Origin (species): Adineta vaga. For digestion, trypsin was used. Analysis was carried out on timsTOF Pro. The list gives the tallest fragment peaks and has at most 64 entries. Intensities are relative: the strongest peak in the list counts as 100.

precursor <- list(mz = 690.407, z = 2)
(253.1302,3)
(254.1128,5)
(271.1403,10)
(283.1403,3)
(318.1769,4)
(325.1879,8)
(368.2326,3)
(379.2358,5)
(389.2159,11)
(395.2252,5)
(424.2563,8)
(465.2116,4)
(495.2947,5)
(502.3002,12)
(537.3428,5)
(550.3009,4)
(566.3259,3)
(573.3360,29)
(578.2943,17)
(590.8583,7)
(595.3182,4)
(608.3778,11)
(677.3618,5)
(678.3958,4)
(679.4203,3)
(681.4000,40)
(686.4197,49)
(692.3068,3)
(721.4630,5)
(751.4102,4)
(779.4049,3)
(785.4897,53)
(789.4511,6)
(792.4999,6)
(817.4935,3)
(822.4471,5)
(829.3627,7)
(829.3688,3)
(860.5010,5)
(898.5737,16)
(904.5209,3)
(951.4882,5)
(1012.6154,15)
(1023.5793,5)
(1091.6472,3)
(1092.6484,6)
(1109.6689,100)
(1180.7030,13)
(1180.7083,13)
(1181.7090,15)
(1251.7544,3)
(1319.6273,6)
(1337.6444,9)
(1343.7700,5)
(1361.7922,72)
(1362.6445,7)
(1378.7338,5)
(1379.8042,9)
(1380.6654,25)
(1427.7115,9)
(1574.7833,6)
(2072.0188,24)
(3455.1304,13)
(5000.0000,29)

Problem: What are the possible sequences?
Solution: QAAPNIVIALAGNK (0.99)

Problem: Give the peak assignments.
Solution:
y3 318.1769
y4 389.2159
y5 502.3002
y6 573.3360
y7 686.4197
y8 785.4897
y9 898.5737
y10 1012.6154
y11 1109.6689
y12 1180.7030
y12++ 590.8583
y13 1251.7544
b3 271.1403
b6 595.3182
y11-NH3 1092.6484
b3-H2O 253.1302
b3-NH3 254.1128
b5-NH3 465.2116
b6-NH3 578.2943
b7-NH3 677.3618
b9-H2O 860.5010
prec-H2O++ 681.4000
prec 1379.8042
int(APN) 283.1403
int(PNI) 325.1879
int(PNIV) 424.2563
int(PNIVI) 537.3428
int(PNIVIA) 608.3778
y12 M+1 1181.7090

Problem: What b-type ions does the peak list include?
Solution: b3 and b6.

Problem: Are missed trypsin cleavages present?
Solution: No site was missed.